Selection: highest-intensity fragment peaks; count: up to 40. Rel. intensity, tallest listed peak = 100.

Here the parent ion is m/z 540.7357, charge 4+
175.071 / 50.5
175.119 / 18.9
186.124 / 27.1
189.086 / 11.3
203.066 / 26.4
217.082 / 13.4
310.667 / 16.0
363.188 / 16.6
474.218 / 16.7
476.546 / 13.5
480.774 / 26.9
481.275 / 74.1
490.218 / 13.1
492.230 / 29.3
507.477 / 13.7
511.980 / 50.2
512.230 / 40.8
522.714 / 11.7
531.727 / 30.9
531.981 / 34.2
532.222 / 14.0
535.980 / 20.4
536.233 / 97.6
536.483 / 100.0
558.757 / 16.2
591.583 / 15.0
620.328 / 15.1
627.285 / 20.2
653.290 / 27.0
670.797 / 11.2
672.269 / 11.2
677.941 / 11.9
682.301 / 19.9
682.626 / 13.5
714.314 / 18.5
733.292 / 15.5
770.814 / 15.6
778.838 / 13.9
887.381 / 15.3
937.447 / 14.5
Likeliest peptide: no peptide assigned
Neutral mass: 2158.914 Da

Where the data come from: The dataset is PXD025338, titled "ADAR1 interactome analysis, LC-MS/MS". Derived from Homo sapiens. The sample: strain: HEK-293T; material: cells. Proteins were proteolysed with trypsin. For these measurements the instrument was Q Exactive and fragmentation was done by HCD.